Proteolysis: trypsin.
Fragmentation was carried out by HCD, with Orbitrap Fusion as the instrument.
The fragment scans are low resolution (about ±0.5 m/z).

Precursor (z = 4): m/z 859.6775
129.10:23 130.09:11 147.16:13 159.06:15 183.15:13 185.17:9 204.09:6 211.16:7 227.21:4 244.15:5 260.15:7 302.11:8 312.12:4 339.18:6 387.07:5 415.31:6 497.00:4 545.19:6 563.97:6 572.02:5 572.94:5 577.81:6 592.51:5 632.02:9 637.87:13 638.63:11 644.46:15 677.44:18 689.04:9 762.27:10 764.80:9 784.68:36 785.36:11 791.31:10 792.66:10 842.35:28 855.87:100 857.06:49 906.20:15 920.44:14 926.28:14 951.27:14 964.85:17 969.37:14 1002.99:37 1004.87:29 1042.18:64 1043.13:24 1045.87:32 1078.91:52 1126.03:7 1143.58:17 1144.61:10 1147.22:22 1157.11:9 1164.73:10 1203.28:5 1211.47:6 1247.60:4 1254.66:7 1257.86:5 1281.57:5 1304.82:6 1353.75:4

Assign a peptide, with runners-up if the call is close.
WDKDDFESEEEDVKTTQPIQSVGKPSSIIK
Match confidence: 0.99

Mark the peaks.
1042.18 b17++, 1002.99 y27+++, 1045.87 y28+++, 842.35 y16++, 129.10 y1-H2O+, 1147.22 b19++, 677.44 y13++, 1143.58 y11+, 964.85 y26+++, 644.46 y6+, 159.06 imm W, 926.28 y25+++, 637.87 y18+++, 147.16 y1+, 762.27 y21+++, 1144.61 y11+ isotope, 302.11 b2+, 260.15 y2+, 1254.66 b21++, 545.19 b4+, 1211.47 b20++, 415.31 y8++, 1281.57 b10+, 387.07 y7++, 1353.75 y13+